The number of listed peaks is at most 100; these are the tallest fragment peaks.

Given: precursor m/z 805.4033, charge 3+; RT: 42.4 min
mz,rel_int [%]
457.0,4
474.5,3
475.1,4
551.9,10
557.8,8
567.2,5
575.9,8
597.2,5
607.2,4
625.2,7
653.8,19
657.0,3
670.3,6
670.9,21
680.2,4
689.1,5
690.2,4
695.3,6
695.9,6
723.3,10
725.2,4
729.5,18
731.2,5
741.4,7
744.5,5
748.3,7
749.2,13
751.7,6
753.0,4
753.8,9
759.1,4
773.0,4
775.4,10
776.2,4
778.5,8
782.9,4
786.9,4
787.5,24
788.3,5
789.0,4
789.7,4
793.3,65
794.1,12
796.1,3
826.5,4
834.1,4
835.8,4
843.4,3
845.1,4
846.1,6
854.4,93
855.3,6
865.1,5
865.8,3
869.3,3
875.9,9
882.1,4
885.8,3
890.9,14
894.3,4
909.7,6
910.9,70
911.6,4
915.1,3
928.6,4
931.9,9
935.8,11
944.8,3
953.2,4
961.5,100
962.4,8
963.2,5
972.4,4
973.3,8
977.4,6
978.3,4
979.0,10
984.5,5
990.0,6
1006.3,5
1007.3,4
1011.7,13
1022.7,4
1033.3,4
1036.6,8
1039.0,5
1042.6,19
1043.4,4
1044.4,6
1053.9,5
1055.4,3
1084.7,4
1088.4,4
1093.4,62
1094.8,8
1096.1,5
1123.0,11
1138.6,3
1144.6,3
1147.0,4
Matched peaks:
  567.2 y4
  551.9 y10(2+)
  653.8 y12(2+)
  753.8 y14(2+)
  854.4 y16(2+)
  910.9 y17(2+)
  961.5 y18(2+)
  1093.4 y20(2+)
  729.5 y20(3+)
Likeliest peptide: EVTYTLSNSLGFGGHNAVLC[Carbamidomethyl]FK [0.99]
Modifications: carbamidomethylation on C20; Theoretical neutral mass: 2413.1736 Da; Mass error: +6.0 ppm; Matched intensity: 39%; Cleavages seen: 8 of 21; Protein match: 3-oxoacyl-[acyl-carrier-protein] synthase 2 (C8U37_10974, A0A2T5IKG9); Residues: 386-407; Organism: Trichococcus patagoniensis; Residues the ladder does not order: E1-V2, T3-Y4, S7-N8, S9-L10, G11-F12, G13-V18, L19-K22

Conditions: The sample comes from Trichococcus patagoniensis. Recorded for this sample: strain: DSM 18806T; material: cells; treatment: growth at 0 °C; extract: French press lysate, in-gel tryptic digest; fraction: gel slice c. Proteins were subjected to digestion with trypsin. Instrument used: LTQ Orbitrap. Fragmentation used: CID. Fragments were measured at unit resolution, so match them within 0.5 m/z.